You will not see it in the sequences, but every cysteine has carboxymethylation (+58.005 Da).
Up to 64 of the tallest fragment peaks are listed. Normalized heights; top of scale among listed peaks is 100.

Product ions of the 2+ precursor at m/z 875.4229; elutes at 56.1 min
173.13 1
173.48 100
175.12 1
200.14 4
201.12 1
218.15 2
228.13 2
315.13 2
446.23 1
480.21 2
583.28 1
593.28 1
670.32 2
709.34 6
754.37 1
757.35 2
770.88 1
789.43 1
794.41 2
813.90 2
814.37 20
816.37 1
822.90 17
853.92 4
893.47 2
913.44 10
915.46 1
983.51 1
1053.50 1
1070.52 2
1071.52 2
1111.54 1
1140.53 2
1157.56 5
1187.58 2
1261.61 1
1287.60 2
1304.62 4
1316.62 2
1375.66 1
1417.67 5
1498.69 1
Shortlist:
#1 ISSSAFSR[+0.9840]VGSSSSSFR, 0.90
Mods: citrullination on R8
Monoisotopic mass: 1748.8329 Da
Mass error: -1.0 ppm
Share of listed intensity explained: 27%
Bond coverage: 11 of 16
Neutral mass: 1748.831 Da
Residues whose order the peaks leave open: I1-S2, S13-F16
Matched peaks:
- a2, 173.13
- y1, 175.12
- b2, 201.12
- b5, 446.23
- y5, 583.28
- b6, 593.28
- y6, 670.32
- y7, 757.35
- y8, 814.37
- y9, 913.44
- y10-NH3, 1053.50
- y10, 1070.52
- y10+i, 1071.52
- y11-NH3, 1140.53
- y11, 1157.56
- y12-NH3, 1287.60
- y12, 1304.62
- y13, 1375.66

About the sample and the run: The material is from Sus scrofa. Conditions of this sample: material: vocal fold; treatment: native (not decellularized). The proteins underwent trypsin digestion. Measurements were performed with Orbitrap Fusion as the instrument.